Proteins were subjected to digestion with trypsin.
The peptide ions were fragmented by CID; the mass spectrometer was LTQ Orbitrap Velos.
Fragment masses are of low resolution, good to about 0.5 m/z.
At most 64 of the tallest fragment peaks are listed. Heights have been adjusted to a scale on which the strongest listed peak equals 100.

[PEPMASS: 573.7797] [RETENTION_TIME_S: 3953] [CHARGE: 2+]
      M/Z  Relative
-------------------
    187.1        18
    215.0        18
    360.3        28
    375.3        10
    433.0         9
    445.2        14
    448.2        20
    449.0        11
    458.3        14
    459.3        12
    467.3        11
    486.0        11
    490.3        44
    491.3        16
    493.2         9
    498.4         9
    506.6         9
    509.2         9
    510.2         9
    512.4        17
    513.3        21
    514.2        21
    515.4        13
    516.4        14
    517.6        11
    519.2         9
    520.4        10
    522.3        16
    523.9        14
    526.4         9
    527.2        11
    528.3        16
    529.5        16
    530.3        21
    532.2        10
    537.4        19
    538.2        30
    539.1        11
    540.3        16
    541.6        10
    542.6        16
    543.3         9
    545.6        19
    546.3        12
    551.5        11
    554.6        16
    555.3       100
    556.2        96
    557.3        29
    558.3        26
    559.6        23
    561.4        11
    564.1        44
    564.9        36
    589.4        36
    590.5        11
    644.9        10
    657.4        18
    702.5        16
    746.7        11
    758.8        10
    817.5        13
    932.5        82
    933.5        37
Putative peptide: DVDDLVDDIK
ID confidence: 0.99
Next best: none
Mods: none | Molecular formula: C48H79N11O21 | Explained intensity: 28% | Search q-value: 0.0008
Fragment annotation:
187.1,a2
215.0,b2
375.3,y3
445.2,b4
490.3,y4
491.3,y4 isotope
516.4,y9^2
540.3,b5-H2O
589.4,y5
590.5,y5 isotope
657.4,b6
702.5,y6
817.5,y7
932.5,y8
933.5,y8 isotope